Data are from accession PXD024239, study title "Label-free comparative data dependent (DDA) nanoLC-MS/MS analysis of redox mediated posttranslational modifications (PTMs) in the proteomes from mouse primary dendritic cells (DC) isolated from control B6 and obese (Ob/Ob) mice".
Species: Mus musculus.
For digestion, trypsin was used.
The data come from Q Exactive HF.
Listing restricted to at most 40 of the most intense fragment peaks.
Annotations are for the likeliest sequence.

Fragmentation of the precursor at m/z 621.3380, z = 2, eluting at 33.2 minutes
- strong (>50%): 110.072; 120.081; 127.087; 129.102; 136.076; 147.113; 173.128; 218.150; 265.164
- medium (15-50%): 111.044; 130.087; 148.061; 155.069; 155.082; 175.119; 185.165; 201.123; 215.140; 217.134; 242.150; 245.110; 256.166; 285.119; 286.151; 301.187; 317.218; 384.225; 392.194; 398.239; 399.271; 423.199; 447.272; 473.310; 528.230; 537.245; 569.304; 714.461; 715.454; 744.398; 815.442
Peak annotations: 127.087 -> a2+, 129.102 -> y1-H2O+, 130.087 -> y1-NH3+, 147.113 -> y1+, 155.082 -> b2+, 201.123 -> y2-NH3+, 218.150 -> y2+, 256.166 -> internal GVV, 301.187 -> y6++, 317.218 -> y3+, 384.225 -> internal QGVV, 398.239 -> internal VIQG, 473.310 -> y5+, 528.230 -> b5+, 714.461 -> y7+
Putative IDs:
  GPNC[Carbamidomethyl]VIQGVVAK: 99%
Modifications: carbamidomethylation on C4; Molecular formula: C53H92N16O16S; Cleavages seen: 7 of 11; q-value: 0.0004; Order not fixed by the main ion series: G1-P2, N3-V5, G8-V9